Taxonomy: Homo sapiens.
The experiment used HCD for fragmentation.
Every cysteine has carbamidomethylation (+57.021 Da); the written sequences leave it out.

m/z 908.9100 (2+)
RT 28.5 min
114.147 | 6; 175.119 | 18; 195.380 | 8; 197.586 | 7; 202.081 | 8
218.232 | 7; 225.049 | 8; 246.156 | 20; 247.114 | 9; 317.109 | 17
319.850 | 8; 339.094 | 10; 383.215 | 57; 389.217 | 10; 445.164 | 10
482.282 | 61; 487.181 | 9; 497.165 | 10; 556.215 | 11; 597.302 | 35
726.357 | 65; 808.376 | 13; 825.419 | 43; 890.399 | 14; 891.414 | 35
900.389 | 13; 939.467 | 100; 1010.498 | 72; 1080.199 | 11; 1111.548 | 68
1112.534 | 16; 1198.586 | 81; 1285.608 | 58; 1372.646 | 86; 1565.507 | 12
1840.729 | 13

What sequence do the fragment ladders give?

Charge 2+ and m/z 908.9100 put the neutral mass of the precursor at 1815.805 Da.

y ladder, read from the C-terminal end, beginning with water plus a proton (19.018):
y1 175.119: +156.101 = R
y2 246.156: +71.037 = A
y3 383.215: +137.059 = H
y4 482.282: +99.067 = V
y5 597.302: +115.020 = D
y6 726.357: +129.055 = E
y7 825.419: +99.062 = V
y8 939.467: +114.048 = N
y9 1010.498: +71.031 = A
y10 1111.548: +101.050 = T
y11 1198.586: +87.038 = S
y12 1285.608: +87.022 = S
y13 1372.646: +87.038 = S
From the final y ion to the whole peptide (MH+): 444.17 = an unread stretch

b series | from N-terminus | start H+ (1.007):
b2 202.081: +201.074 = perhaps N + S (order unknown)
b3 317.109: +115.028 = D
b(n) 445.164: +128.055 = perhaps Q, or A + G (order unknown)

Combined: [gap 201.074]D[gap 128.055]SSSTANVEDVHAR. These steps give only the mass of each gap.

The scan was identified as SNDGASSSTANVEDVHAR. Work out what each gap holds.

201.074 Da is SN, whose residues add up to 201.075.
128.055 Da is GA, whose residues add up to 128.059.
Total: 1815.798 Da calculated, 1815.805 Da from the precursor.

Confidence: very strong
Fragment assignments:
* 939.467 = y8
* 1372.646 = y13
* 1198.586 = y11
* 1010.498 = y9
* 1111.548 = y10
* 726.357 = y6
* 482.282 = y4
* 1285.608 = y12
* 383.215 = y3
* 825.419 = y7
* 597.302 = y5
* 246.156 = y2
* 175.119 = y1
* 317.109 = b3
* 808.376 = y16²⁺
* 900.389 = precursor-NH3²⁺
* 445.164 = b5
* 202.081 = b2